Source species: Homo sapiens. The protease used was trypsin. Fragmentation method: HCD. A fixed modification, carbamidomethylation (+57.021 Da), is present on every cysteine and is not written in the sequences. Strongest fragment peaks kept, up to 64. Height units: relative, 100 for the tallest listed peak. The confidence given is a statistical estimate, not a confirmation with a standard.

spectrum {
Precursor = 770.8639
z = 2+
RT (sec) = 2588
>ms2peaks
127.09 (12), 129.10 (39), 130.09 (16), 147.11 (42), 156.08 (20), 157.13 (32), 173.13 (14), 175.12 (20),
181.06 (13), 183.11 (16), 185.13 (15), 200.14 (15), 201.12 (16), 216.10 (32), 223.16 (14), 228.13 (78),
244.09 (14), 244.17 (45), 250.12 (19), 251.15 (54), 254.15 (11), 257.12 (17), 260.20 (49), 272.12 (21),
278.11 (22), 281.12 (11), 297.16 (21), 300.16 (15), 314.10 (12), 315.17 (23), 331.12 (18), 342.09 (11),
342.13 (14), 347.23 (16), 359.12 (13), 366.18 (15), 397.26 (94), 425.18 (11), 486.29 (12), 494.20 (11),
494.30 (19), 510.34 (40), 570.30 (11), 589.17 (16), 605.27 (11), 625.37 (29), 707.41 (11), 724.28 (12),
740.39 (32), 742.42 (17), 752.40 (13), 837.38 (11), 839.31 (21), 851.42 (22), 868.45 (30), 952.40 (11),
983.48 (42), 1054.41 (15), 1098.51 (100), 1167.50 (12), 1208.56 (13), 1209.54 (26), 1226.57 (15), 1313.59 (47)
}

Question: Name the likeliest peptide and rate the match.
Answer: [+43.0058]-ALSQDDQDDIHLK
Reliability: 0.99

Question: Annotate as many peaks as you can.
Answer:
y1 147.11
y2 260.20
y3 397.26
y4 510.34
y5 625.37
y6 740.39
y7 868.45
y8 983.48
y9 1098.51
y10 1226.57
y11 1313.59
b2 228.13
b3 315.17
y1-H2O 129.10
y1-NH3 130.09
y7-NH3 851.42
y10-H2O 1208.56
y10-NH3 1209.54
y10-NH3++ 605.27
b3-H2O 297.16
a2 200.14
int. LS-CO 173.13
int. LS-H2O 183.11
int. LS 201.12
int. SQ 216.10
int. IH-CO 223.16
int. QD 244.09
int. IH 251.15
int. SQD 331.12
int. QDD 359.12
int. DIH 366.18

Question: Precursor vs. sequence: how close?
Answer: Theoretical m/z 770.8655; mass error -2.1 ppm.

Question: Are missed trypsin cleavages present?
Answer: None present.

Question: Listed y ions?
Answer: y1, y2, y3, y4, y5, y6, y7, y8, y9, y10 and y11.